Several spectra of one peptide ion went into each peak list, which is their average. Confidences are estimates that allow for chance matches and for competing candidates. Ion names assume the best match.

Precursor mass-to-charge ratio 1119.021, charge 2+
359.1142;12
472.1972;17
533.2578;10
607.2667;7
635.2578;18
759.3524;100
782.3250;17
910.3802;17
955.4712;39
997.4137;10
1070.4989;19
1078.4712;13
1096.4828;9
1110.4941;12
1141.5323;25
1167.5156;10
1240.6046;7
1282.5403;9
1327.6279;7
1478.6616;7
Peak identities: y6 759.3524 | y8 955.4712 | y10 1141.5323 | y9 1070.4989 | b5 635.2578 | b6 782.3250 | b7 910.3802 | b4 472.1972 | b9-H2O 1078.4712 | b3 359.1142 | parent-NH3++ 1110.4941 | b10 1167.5156 | b8 997.4137 | y4 533.2578 | b11 1282.5403 | b9 1096.4828 | y11 1240.6046 | y12 1327.6279 | b13 1478.6616 | a5 607.2667
Possible peptides:
1. DQDIYFQSVADPVPETEQR | 99%
Modifications: none
Elemental formula: C97H145N25O36
Calculated mass: 2236.0284 Da

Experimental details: Sample: Zea mays. The fragmentation method was CID.